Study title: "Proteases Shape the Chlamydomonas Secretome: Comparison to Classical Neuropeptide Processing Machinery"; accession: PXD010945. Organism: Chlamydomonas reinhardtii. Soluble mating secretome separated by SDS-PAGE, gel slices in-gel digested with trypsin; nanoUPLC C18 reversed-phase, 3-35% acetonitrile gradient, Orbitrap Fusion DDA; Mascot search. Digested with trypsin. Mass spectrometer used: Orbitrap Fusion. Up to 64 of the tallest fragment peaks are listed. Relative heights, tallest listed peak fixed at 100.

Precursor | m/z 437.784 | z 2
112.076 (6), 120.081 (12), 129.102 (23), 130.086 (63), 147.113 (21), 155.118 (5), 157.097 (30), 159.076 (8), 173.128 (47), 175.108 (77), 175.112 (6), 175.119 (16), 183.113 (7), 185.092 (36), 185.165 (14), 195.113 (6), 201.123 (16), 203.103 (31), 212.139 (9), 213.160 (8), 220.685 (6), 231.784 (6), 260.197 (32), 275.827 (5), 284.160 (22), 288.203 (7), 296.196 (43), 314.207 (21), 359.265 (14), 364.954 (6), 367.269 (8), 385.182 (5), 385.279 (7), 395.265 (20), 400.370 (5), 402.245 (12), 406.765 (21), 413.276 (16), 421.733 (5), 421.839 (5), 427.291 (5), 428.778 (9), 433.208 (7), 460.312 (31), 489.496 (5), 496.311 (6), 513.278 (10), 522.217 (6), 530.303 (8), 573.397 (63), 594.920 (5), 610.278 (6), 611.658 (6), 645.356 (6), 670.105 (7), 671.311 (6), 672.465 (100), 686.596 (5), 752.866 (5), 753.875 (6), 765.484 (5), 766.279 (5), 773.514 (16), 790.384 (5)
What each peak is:
  147.113 y1 +K
  260.197 y2 +I
  359.265 y3 +V
  460.312 y4 +T
  573.397 y5 +L
  672.465 y6 +V
  773.514 y7 +T
  203.103 b2 +TT
  129.102 y1-H2O
  130.086 y1-NH3
  185.092 b2-H2O
  284.160 b3-H2O
  175.108 a2
  428.778 parent-H2O++
  173.128 internal-TV-CO
  183.113 internal-TV-H2O
  185.165 internal-VL-CO
  201.123 internal-TV
  213.160 internal-VL
  296.196 internal-TVL-H2O
  314.207 internal-TVL
  413.276 internal-VLTV
  427.291 internal-LTVI
Proposed peptides:
- TTVLTVIK, 99%
Mods: none
Theoretical neutral mass: 873.5535 Da
Explained intensity: 68%
Bond coverage: 7 of 7
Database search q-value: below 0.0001
Order not fixed by the main ion series: none